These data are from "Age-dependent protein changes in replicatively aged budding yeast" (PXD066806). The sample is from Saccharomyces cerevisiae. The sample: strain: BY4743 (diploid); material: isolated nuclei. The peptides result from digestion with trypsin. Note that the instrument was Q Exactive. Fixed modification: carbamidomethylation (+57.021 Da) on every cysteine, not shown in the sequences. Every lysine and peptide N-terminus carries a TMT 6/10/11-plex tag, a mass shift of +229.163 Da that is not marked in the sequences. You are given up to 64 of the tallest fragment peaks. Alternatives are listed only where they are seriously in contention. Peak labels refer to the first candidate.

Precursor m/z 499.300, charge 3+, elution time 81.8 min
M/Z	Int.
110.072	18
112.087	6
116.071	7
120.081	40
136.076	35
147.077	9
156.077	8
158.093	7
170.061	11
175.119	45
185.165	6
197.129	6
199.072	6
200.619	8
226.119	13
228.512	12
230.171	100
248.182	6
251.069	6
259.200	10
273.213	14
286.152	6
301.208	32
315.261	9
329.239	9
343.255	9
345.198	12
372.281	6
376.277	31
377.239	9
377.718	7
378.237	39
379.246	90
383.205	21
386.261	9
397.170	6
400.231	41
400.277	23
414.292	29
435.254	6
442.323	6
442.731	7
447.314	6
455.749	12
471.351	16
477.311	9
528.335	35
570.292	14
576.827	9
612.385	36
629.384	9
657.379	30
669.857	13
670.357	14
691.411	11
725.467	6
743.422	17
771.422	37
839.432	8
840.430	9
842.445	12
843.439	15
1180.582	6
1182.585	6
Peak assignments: y1 175.119, y3 400.231, y3^2 200.619, y5 612.385, y6 725.467, b1 301.208, b2 414.292, b3 528.335, b4 657.379, b5 771.422, y1-NH3 158.093, y2-NH3 286.152, y3-NH3 383.205, a1 273.213, a4 629.384, a5 743.422, Imm-R-NH3 112.087, intact tag 230.171
Likeliest peptide: AINENIIVPQR
Match probability: 99%
Modifications: only the fixed ones; Formula: C63[13C]4H115N18[15N]O19; Explained intensity: 43%; Source protein: DNA mismatch repair protein MSH6 (MSH6, Q03834); Protein's organism: Saccharomyces cerevisiae; Neutral mass: 1494.878 Da